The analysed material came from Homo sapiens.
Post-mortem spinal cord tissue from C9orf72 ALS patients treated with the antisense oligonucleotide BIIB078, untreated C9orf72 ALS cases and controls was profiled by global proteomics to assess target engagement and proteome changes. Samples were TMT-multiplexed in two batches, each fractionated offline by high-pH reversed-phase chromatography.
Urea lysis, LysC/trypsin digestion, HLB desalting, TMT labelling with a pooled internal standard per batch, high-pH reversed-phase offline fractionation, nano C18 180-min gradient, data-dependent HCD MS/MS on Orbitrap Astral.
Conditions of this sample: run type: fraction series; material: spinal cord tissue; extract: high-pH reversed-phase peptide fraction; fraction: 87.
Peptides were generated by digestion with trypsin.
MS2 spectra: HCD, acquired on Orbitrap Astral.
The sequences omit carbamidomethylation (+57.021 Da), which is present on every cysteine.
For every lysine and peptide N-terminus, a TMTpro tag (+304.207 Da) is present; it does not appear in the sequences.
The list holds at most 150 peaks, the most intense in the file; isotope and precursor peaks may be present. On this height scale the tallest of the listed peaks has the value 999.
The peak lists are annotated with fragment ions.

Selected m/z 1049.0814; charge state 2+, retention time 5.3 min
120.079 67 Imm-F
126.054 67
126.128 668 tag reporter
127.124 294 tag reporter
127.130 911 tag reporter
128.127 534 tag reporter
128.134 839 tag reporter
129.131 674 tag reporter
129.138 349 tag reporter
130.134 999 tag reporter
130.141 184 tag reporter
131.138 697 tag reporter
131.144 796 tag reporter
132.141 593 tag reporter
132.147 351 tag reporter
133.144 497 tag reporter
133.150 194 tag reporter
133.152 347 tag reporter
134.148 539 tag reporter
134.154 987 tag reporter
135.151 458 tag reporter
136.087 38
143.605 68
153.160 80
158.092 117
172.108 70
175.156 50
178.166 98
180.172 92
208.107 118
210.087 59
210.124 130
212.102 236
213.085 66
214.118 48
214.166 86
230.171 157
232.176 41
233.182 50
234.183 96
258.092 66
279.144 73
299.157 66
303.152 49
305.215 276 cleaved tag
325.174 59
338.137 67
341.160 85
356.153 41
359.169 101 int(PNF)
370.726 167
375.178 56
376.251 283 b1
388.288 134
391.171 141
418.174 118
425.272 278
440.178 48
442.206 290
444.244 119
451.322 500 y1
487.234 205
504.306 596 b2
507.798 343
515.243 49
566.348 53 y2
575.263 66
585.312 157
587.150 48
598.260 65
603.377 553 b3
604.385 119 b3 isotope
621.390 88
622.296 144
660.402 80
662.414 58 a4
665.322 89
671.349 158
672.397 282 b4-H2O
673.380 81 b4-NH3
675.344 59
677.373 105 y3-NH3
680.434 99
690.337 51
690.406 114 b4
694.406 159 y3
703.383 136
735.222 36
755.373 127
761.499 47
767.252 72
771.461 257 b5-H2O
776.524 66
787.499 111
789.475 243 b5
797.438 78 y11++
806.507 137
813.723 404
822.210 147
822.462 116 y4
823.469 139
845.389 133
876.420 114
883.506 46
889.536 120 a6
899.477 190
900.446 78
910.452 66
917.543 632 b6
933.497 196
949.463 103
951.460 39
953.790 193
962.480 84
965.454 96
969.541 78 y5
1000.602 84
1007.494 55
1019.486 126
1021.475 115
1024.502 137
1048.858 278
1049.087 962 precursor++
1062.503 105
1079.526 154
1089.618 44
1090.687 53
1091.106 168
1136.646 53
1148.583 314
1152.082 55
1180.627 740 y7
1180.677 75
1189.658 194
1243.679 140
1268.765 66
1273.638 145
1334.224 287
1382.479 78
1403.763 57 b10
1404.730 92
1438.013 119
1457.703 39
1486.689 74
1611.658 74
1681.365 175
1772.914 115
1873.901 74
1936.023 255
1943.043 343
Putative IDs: {"AQVSVQPNFQQDK": 0.99}
Elemental formula: C80[13C]14H151N21[15N]4O28
Calculated mass: 2096.1511 Da
Precursor error: -1.4 ppm
Matched intensity: 59%
Bond coverage: 11 of 12
Protein match: Prostaglandin-H2 D-isomerase (PTGDS, P41222)
Residues: 26-38
Taxon: Homo sapiens
Neutral mass: 2096.148 Da